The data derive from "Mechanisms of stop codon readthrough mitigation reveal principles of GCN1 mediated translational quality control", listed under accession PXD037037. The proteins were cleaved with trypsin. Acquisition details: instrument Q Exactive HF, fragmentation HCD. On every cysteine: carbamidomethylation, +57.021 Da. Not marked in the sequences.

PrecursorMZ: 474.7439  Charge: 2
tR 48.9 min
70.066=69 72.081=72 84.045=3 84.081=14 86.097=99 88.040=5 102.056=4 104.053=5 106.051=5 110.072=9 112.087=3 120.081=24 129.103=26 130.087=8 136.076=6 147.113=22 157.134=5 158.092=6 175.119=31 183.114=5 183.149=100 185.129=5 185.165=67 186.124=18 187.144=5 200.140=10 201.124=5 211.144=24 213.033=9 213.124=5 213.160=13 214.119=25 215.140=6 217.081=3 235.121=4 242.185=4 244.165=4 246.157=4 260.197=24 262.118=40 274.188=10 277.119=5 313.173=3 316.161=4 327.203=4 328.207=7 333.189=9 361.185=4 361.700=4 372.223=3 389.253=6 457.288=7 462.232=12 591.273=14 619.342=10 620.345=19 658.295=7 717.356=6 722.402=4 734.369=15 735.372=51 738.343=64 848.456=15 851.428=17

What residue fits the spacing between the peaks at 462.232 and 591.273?
Difference 129.041, in line with glutamate (E) (residue mass 129.043).

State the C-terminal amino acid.
R (arginine).

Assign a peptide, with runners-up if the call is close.
PIFEESAR (confident)

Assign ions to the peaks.
m/z 70.07: immonium P
m/z 84.05: immonium E-H2O
m/z 86.10: immonium L/I
m/z 102.06: immonium E
m/z 112.09: immonium R-NH3
m/z 120.08: immonium F
m/z 158.09: y(1)-NH3
m/z 175.12: y(1)
m/z 183.15: a(2)
m/z 211.14: b(2)
m/z 217.08: internal ES
m/z 246.16: y(2)
m/z 277.12: internal FE
m/z 316.16: y(3)-NH3
m/z 333.19: y(3)
m/z 462.23: y(4)
m/z 591.27: y(5)
m/z 738.34: y(6)
m/z 851.43: y(7)

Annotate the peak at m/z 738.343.
m/z 738.343 = y(6); the last 6 residues (FEESAR), charge 1+.

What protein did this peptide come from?
Endoplasmic reticulum resident protein 44.2 (erp-44.2, Q17688, Caenorhabditis elegans), residues 62 to 69.

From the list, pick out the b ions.
b2.